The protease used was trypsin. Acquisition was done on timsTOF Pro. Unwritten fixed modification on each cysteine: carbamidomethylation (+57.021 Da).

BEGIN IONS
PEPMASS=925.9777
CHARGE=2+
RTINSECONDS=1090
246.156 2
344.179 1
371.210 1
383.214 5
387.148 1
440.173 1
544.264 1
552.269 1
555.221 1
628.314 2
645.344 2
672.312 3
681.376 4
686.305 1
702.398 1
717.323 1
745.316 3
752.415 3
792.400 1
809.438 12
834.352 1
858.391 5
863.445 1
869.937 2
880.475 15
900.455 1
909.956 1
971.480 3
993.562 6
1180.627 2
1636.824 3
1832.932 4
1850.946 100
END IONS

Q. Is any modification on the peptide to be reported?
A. The answer is no.

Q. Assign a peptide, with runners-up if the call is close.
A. LTAEEQWLAGAANIHAR - 99%

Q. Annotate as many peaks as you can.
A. [(1850.946, "precursor+"), (880.475, "y(9)+"), (809.438, "y(8)+"), (993.562, "y(10)+"), (858.391, "b(7)+"), (383.214, "y(3)+"), (681.376, "y(6)+"), (672.312, "b(6)+"), (752.415, "y(7)+"), (971.480, "b(8)+"), (1636.824, "y(15)+"), (246.156, "y(2)+"), (792.400, "y(8)-NH3+"), (863.445, "y(9)-NH3+"), (371.210, "WLA internal"), (387.148, "EEQ internal"), (544.264, "b(5)+")]

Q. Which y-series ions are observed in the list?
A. y2, y3, y6, y7, y8, y9, y10 and y15.

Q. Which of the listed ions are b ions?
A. b5, b6, b7 and b8.